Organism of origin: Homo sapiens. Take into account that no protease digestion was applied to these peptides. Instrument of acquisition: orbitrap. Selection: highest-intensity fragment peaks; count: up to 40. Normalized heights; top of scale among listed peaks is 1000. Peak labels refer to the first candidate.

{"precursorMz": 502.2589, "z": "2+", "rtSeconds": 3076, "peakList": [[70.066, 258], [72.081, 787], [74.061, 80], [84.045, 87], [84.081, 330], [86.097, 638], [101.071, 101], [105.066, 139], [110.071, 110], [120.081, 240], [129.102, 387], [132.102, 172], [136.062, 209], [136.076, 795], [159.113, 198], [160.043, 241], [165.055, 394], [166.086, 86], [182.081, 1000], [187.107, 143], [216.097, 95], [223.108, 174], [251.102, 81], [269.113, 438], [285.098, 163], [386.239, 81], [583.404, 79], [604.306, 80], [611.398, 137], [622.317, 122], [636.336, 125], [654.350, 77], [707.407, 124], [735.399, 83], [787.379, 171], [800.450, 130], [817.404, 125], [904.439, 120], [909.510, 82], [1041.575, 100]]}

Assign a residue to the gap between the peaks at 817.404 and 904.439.
The difference is 87.035, which corresponds to serine (S), residue mass 87.032.

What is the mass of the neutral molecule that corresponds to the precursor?
In daltons, 1002.503, from (m/z − 1.00728) × 2.

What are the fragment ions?
182.081 (y1 +Y) | 269.113 (y2 +S) | 654.350 (y6) | 817.404 (y7 +Y) | 904.439 (y8 +S) | 187.107 (b2 +VS) | 622.317 (b6) | 735.399 (b7 +I) | 251.102 (y2-H2O) | 636.336 (y6-H2O) | 604.306 (b6-H2O) | 159.113 (a2) | 707.407 (a7) | 386.239 (internal-KGSI) | 72.081 (Imm-V) | 84.081 (Imm-K-NH3) | 86.097 (Imm-L/I) | 136.076 (Imm-Y)

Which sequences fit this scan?
* VSYKGSISY (near certain)

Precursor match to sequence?
The theoretical m/z is 502.2584, which gives an error of +1.0 ppm.

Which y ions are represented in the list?
y1, y2, y6, y7 and y8.

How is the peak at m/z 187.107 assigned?
m/z 187.107 is identified as b2, representing the first 2 residues (VS), charge 1+.